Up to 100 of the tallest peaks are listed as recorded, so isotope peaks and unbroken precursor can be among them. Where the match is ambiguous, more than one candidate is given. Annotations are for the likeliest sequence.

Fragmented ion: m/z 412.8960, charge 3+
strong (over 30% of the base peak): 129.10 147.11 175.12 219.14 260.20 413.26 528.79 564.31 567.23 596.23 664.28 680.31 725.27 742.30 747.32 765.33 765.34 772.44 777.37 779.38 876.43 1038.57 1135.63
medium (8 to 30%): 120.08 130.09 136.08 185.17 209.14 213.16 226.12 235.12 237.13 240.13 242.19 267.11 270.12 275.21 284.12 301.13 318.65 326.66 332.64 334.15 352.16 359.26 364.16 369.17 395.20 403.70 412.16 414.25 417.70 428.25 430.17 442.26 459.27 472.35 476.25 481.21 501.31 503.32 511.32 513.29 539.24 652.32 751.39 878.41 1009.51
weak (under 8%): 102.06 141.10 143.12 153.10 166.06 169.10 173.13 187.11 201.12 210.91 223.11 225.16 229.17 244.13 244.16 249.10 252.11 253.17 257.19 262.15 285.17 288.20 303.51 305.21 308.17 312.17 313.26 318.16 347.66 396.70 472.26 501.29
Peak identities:
102.06	immonium E
129.10	y1-H2O
130.09	y1-NH3
136.08	immonium Y
147.11	y1
242.19	y2-H2O
260.20	y2
305.21	y5 2+
308.17	a3
318.16	b3-H2O
359.26	y3
364.16	internal PHE
412.16	internal HEY-H2O
430.17	internal HEY
442.26	y7-H2O 2+
472.35	y4
567.23	internal HEYH
664.28	internal PHEYH
747.32	b6-H2O
765.33	b6
777.37	internal PHEYHL
878.41	b7
1038.57	y8
1135.63	y9
Putative peptide: TPHEYHLVLK
Conf.: 0.99
Chemical formula: C58H89N15O15
Calculated mass: 1235.6663 Da
Mass error: -0.1 ppm
Explained intensity: 36%
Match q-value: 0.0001
Species: Chlamydomonas reinhardtii
Observed mass: 1235.666 Da
Residues whose order the peaks leave open: H3-Y5

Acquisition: Sample source (organism): Chlamydomonas reinhardtii. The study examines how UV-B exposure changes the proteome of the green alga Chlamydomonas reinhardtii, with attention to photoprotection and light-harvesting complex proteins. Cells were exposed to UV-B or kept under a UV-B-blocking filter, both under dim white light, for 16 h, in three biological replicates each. The sample: material: cells, membrane-enriched pellet; treatment: control (UV-B blocked); time: 16 h; medium: High Salt Medium. Digestion was done with trypsin. The experiment used Q Exactive HF as its mass spectrometer.